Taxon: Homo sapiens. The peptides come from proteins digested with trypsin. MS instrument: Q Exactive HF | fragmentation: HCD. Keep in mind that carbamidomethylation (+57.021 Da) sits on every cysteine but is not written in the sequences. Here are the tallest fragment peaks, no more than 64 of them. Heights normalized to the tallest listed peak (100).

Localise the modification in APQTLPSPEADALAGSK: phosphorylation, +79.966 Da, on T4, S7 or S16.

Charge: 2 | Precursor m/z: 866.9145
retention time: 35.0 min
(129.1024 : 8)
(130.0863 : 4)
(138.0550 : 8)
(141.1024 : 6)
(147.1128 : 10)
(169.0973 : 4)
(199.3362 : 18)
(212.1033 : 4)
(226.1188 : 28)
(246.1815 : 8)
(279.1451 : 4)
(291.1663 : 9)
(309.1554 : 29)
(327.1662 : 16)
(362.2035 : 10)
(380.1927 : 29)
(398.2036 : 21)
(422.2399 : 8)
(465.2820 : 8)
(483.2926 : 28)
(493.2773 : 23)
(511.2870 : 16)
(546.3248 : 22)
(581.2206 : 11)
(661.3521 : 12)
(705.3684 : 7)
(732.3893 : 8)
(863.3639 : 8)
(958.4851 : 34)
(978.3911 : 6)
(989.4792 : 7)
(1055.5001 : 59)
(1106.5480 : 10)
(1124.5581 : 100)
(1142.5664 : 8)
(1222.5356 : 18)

Evidence: b4 at 398.2036, b5 at 511.2870 and y12 at 1222.5356. Fits S7. Does not fit T4. y6 at 546.3248, y7 at 661.3521 and y10 at 958.4851: consistent with S7, not with S16. S7 carries the modification: APQTLPS(ph)PEADALAGSK.

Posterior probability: 0.99
Annotated peaks:
147.1128 → y1
291.1663 → y3
362.2035 → y4
546.3248 → y6
661.3521 → y7
732.3893 → y8
958.4851 → y10
1222.5356 → y12
169.0973 → b2
398.2036 → b4
511.2870 → b5
129.1024 → y1-H2O
130.0863 → y1-NH3
1124.5581 → y12-H3PO4
279.1451 → b3-H2O
380.1927 → b4-H2O
493.2773 → b5-H2O
141.1024 → a2
483.2926 → a5
226.1188 → internal PQ
309.1554 → internal PQT-H2O
327.1662 → internal PQT